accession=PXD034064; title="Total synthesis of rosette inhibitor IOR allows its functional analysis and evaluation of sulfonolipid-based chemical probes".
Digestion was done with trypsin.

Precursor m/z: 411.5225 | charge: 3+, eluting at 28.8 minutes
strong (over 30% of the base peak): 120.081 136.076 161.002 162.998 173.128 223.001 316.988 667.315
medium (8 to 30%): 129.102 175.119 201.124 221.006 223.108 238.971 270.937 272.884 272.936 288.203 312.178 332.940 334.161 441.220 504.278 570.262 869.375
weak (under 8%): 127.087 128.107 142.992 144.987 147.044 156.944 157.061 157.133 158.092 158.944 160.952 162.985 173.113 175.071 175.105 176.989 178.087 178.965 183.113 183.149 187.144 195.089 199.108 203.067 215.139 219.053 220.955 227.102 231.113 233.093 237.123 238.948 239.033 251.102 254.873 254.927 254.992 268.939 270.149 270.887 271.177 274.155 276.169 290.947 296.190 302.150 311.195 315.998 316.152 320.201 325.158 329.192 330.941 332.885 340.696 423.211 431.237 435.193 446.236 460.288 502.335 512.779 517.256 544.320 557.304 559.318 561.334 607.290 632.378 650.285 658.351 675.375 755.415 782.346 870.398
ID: YSLSDPEEHR
Chance of being right: 0.99
Mods: none | Error: -1.0 ppm | Explained intensity: 31% | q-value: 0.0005 | Taxon: Salpingoeca rosetta
Assigned peaks:
- 175.119: y1+ +R
- 312.178: y2+ +H
- 441.220: y3+ +E
- 570.262: y4+ +E
- 667.315: y5+ +P
- 334.161: y5++
- 782.346: y6+ +D
- 869.375: y7+ +S
- 435.193: y7++
- 251.102: b2+ +YS
- 158.092: y1-NH3+
- 423.211: y3-H2O+
- 650.285: y5-NH3+
- 325.158: y5-H2O++
- 233.093: b2-H2O+
- 223.108: a2+
- 316.152: internal LSD
- 136.076: imm Y